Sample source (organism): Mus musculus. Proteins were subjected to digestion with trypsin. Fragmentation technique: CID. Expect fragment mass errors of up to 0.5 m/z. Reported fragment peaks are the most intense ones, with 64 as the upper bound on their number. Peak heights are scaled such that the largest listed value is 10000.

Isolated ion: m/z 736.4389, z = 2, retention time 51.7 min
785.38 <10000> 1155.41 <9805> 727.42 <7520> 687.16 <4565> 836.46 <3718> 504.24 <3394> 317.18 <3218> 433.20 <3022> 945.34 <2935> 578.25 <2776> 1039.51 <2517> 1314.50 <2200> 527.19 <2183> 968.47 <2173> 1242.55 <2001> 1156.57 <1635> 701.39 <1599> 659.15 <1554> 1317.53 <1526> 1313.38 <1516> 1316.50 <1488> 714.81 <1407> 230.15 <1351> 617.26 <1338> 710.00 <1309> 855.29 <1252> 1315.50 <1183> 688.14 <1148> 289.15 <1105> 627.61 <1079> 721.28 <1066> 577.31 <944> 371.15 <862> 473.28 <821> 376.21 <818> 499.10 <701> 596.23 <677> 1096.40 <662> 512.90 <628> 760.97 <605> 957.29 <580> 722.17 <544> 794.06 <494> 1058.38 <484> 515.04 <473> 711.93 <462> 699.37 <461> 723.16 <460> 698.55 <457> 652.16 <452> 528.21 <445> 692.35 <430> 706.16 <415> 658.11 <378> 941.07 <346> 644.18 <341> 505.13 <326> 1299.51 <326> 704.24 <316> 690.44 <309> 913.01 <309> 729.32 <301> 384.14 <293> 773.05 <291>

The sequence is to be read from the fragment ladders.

Taking the precursor at m/z 736.4389 with its charge of 2+, we get a neutral mass of 1470.863 Da.

For the y series, read from the C-terminus and start from water plus a proton (19.018):
y1 376.21: +357.19 = K(+229.16)
y2 433.20: +56.99 = G
y3 504.24: +71.04 = A
y4 617.26: +113.02 = L/I
y6 785.38: +168.12 = a gap that could be A + P
y7 945.34: +159.96 = C(+57.02)
y8 1058.38: +113.04 = L/I
y9 1155.41: +97.03 = P
From the final y ion to the full peptide (MH+): 316.46 = S with the terminal +229.16

The b ions, taken from the N-terminus, build up from a proton (1.007):
b1 317.18: +316.17 = S with the terminal +229.16
b3 527.19: +210.01 = a gap that could be L/I + P
b4 687.16: +159.97 = C(+57.02)
b6 855.29: +168.13 = a gap that could be A + P
b7 968.47: +113.18 = L/I
b8 1039.51: +71.04 = A
b9 1096.40: +56.89 = G
Last b ion to MH+ minus water: 357.46 = K(+229.16)

These steps get as far as [TMT6plex]-SPLC[Carbamidomethyl]<gap 168.13>LAGK[TMT6plex], leaving the gaps open. L stands for leucine or isoleucine, which have the same mass.

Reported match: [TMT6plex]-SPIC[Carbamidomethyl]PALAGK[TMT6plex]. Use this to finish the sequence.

PA weighs 168.090, for the gap of 168.13.
Its calculated mass is 1470.863 Da, and the precursor gives 1470.863.

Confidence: 99%
Fragment annotation: 289.15 a1, 317.18 b1, 376.21 y1, 433.20 y2, 473.28 y7++, 499.10 a3, 504.24 y3, 505.13 y3 isotope, 527.19 b3, 528.21 b3 isotope, 578.25 y9++, 617.26 y4, 687.16 b4, 688.14 b4 isotope, 727.42 precursor-H2O++, 785.38 y6, 855.29 b6, 945.34 y7, 968.47 b7, 1039.51 b8, 1058.38 y8, 1096.40 b9, 1155.41 y9, 1156.57 y9 isotope